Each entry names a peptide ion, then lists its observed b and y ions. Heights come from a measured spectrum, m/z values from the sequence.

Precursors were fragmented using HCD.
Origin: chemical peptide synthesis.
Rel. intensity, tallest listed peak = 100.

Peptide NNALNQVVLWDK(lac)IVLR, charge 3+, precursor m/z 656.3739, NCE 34
175.119 60 y1
229.093 34 b2
288.203 40 y2
300.130 39 b3
387.271 34 y3
413.214 23 b4
500.355 36 y4
527.257 20 b5
655.316 39 b6
700.472 65 y5
754.384 12 b7
815.499 92 y6
1001.578 100 y7
1114.662 92 y8
1213.730 60 y9
1312.799 11 y10

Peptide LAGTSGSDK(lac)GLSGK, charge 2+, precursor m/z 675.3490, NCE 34
147.113 34 y1
185.128 81 b2
204.134 32 y2
242.150 37 b3
291.166 79 y3
343.198 16 b4
574.283 14 b7
661.388 35 y6
776.415 35 y7
863.447 32 y8
1007.500 100 y10
1108.548 33 y11
1165.570 84 y12
1236.607 29 y13

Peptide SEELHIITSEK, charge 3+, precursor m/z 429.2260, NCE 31
147.113 100 y1
182.097 2 y3(2+)
217.082 66 b2
232.621 2 y4(2+)
276.155 51 y2
289.163 11 y5(2+)
298.637 7 b5(2+)
345.705 4 y6(2+)
346.124 6 b3
363.187 23 y3
414.235 78 y7(2+)
464.235 42 y4
470.777 37 y8(2+)
535.298 26 y9(2+)
577.319 63 y5
596.267 19 b5
599.819 14 y10(2+)
690.403 55 y6
822.436 4 b7
827.462 35 y7

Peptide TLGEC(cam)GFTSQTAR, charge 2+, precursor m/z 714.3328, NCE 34
175.119 13 y1
215.139 28 b2
246.156 5 y2
272.160 15 b3
332.175 1 y6(2+)
347.204 9 y3
401.203 5 b4
405.709 1 y7(2+)
475.262 6 y4
514.235 6 y9(2+)
561.234 1 b5
562.294 24 y5
618.255 1 b6
663.342 48 y6
663.809 1 y12(2+)
810.410 22 y7
866.371 1 b8
867.432 70 y8
953.403 2 b9
1027.463 73 y9
1156.505 14 y10
1213.527 100 y11
1326.611 1 y12

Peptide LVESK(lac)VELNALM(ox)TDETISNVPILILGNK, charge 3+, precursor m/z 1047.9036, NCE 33
147.113 31 y1
213.160 24 b2
261.156 14 y2
318.177 15 y3
342.202 43 b3
431.261 33 y4
544.345 14 y5
578.316 21 b10(2+)
629.350 12 b5
634.858 9 b11(2+)
657.429 11 y6
728.419 20 b6
857.461 10 b7
867.566 100 y8
966.635 16 y9
1080.678 16 y10
1155.626 34 b10
1167.710 52 y11
1268.710 18 b11
1280.794 21 y12

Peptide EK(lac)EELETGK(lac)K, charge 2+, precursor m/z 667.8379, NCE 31
147.113 100 y1
330.166 41 b2
347.229 42 y2
351.171 2 b5(2+)
404.250 33 y3
459.209 14 b3
505.298 74 y4
588.251 13 b4
603.317 11 y9(2+)
634.341 60 y5
747.425 37 y6
830.378 1 b6
876.467 46 y7
988.447 3 b8
1005.510 89 y8
1205.626 4 y9

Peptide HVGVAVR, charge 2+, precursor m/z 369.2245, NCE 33
175.119 42 y1
237.135 32 b2
274.187 1 y2
345.224 100 y3
393.224 3 b4

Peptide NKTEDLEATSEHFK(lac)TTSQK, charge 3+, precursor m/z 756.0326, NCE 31
147.113 43 y1
243.145 100 b2
275.171 10 y2
344.193 30 b3
351.177 4 b6(2+)
362.203 18 y3
382.711 3 y6(2+)
463.251 5 y4
473.235 5 b4
524.775 34 y8(2+)
545.257 8 b10(2+)
564.299 33 y5
588.262 18 b5
632.812 3 y10(2+)
678.307 11 b12(2+)
683.336 1 y11(2+)
701.346 6 b6
718.854 20 y12(2+)
764.415 6 y6
783.376 3 y13(2+)
830.389 5 b7
839.918 34 y14(2+)
851.900 10 b14(2+)
897.431 26 y15(2+)
902.423 11 b15(2+)
911.483 27 y7
952.947 11 b16(2+)
961.953 30 y16(2+)
1002.474 2 b9
1012.476 69 y17(2+)
1048.542 6 y8
1060.493 6 b18(2+)
1076.524 5 y18(2+)
1089.506 4 b10
1177.585 4 y9
1218.548 3 b11
1264.617 13 y10
1365.664 5 y11
1436.702 14 y12
1565.744 4 y13
1793.855 1 y15

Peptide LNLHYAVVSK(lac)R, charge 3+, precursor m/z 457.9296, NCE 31
175.119 28 y1
228.134 10 b2
231.637 6 y3(2+)
239.642 1 b4(2+)
281.171 8 y4(2+)
321.174 2 b5(2+)
356.692 2 b6(2+)
375.235 10 y2
455.761 1 b8(2+)
462.267 100 y3
478.277 8 b4
516.285 20 y8(2+)
561.336 73 y4
572.827 4 y9(2+)
629.849 11 y10(2+)
641.341 7 b5
660.404 17 y5
712.378 25 b6
731.441 22 y6
811.446 17 b7
894.504 25 y7
910.515 1 b8
1031.563 4 y8

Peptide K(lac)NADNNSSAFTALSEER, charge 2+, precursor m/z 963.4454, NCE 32
175.119 56 y1
304.162 30 y2
315.166 99 b2
386.203 55 b3
433.204 11 y3
501.230 22 b4
520.236 100 y4
615.273 10 b5
633.320 39 y5
656.312 2 y12(2+)
704.357 68 y6
729.316 5 b6
805.405 99 y7
952.473 64 y8
1023.511 23 y9
1110.543 58 y10
1197.575 52 y11
1293.571 4 b12
1311.618 13 y12
1425.661 26 y13
1540.687 22 y14
1611.724 18 y15

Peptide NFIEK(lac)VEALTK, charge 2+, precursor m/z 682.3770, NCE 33
147.113 100 y1
248.160 47 y2
262.119 73 b2
361.245 23 y3
375.203 41 b3
432.282 25 y4
502.258 54 b8(2+)
561.324 32 y5
660.393 52 y6
860.509 84 y7
989.551 87 y8
1102.635 71 y9